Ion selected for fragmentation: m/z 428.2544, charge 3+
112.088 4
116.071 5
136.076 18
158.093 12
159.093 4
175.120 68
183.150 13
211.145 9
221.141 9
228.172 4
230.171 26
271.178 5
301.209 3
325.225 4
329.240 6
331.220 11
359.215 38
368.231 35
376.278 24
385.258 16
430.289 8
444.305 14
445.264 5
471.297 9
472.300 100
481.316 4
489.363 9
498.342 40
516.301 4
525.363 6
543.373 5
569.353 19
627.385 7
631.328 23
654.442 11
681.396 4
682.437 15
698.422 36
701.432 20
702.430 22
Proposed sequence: [TMT6plex]-ASGADYIK[TMT6plex], probability 0.90
Calculated monoisotopic mass: 1281.7334 Da
Error: +6.2 ppm
Intensity explained: 17%
Bond coverage: 6 of 7
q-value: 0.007
Source protein: Deoxyribose-phosphate aldolase (deoC, B8FUK9)
Protein positions: 149-156
Organism: Desulfitobacterium hafniense
Precursor neutral mass: 1281.741 Da
Peaks accounted for:
* 376.28 = y1
* 489.36 = y2
* 301.21 = b1
* 445.26 = b3
* 516.30 = b4
* 631.33 = b5
* 136.08 = imm Y
* 230.17 = cleaved tag

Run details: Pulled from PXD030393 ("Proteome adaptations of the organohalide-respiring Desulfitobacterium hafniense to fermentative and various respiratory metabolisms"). The biological material was derived from Desulfitobacterium hafniense DCB-2. Sample details: strain: DCB-2; material: cells; extract: OFF-Gel peptide fraction; fraction: 06. The peptides result from digestion with trypsin. Spectra from Orbitrap Fusion Lumos, fragmentation method HCD.